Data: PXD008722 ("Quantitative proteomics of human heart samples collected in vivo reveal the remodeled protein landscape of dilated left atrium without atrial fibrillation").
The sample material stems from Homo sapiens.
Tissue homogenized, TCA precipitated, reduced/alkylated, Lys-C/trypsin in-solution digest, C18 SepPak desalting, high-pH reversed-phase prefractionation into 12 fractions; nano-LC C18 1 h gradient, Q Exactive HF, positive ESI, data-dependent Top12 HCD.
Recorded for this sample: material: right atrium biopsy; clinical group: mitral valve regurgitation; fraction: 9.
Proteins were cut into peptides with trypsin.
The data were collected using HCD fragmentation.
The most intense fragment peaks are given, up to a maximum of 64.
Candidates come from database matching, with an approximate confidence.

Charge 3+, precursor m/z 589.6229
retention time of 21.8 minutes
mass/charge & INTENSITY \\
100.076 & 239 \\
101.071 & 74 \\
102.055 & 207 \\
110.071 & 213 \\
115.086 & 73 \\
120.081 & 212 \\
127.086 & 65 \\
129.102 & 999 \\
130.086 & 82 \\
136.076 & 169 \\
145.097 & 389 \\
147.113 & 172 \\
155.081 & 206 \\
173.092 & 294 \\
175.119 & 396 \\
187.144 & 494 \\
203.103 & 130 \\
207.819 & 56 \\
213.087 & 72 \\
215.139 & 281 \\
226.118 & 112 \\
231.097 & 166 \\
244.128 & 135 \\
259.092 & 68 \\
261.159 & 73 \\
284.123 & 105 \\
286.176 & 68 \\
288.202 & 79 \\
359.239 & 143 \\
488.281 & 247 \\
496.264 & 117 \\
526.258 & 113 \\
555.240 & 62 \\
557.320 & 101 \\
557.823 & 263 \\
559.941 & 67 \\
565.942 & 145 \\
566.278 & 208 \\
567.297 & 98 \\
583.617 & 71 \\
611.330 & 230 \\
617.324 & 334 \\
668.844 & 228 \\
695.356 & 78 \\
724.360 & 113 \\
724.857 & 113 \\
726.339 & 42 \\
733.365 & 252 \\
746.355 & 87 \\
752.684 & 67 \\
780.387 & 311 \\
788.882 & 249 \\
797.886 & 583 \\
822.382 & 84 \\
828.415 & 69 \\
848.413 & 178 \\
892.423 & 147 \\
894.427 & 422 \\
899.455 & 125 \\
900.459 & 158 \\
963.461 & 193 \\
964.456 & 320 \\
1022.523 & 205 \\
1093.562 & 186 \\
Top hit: ATEEDKAKNYEEALR, firm
Modified residues: none
Mass error: -0.8 ppm
Matched intensity: 55%
Stretches of unproven order: none
Annotated peaks: {"797.886": "y13++", "894.427": "y7", "175.119": "y1", "145.097": "a2", "617.324": "y5", "780.387": "y6", "173.092": "b2", "733.365": "y12++", "788.882": "y13-H2O++", "488.281": "y4", "611.330": "y10++", "668.844": "y11++", "566.278": "y14+++ iso1", "102.055": "imm. E", "155.081": "b2-H2O", "1022.523": "y8", "1093.562": "y9", "848.413": "y14++", "136.076": "imm. Y", "231.097": "internal-TE", "565.942": "y14+++", "359.239": "y3", "244.128": "internal-DK", "203.103": "internal-TE-CO", "724.360": "y12-H2O++", "724.857": "y12-NH3++", "284.123": "b3-H2O", "288.202": "y2", "213.087": "internal-TE-H2O", "583.617": "parent-H2O+++", "259.092": "internal-EE"}